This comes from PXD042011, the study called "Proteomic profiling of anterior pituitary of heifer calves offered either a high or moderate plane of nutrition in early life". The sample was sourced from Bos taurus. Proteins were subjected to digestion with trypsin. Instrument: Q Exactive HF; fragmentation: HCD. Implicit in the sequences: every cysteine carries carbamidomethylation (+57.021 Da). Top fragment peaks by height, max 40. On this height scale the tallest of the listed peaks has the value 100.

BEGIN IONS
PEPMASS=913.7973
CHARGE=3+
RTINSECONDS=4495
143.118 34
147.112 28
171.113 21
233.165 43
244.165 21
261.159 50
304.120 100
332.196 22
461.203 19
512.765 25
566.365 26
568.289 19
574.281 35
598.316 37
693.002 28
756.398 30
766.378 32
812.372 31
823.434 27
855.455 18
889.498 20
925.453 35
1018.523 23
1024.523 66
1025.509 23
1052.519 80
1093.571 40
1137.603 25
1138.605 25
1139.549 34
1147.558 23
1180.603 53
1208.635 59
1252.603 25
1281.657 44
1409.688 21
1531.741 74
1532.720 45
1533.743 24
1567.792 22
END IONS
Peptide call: IGCHGSSLLVLAPSEAEYVNSLASHK (fairly confident, 90%)
Formula: C119H191N33O39S | Calculated monoisotopic mass: 2738.3698 Da | Precursor error: +0.1 ppm | Backbone bonds with an ion: 11 of 25 | Protein match: ATP-dependent RNA helicase (DDX31, A0AAA9RRF7) | Residues: 524-549 | Measured neutral mass: 2738.370 Da
Peaks accounted for: 143.118: a2 | 147.112: y1 | 171.113: b2 | 512.765: b10²⁺ | 574.281: y10²⁺ | 756.398: y7 | 766.378: y14²⁺ | 812.372: b8 | 855.455: y8 | 925.453: b9 | 1018.523: y9 | 1024.523: b10 | 1137.603: b11 | 1138.605: b11+i | 1147.558: y10 | 1208.635: b12 | 1531.741: y14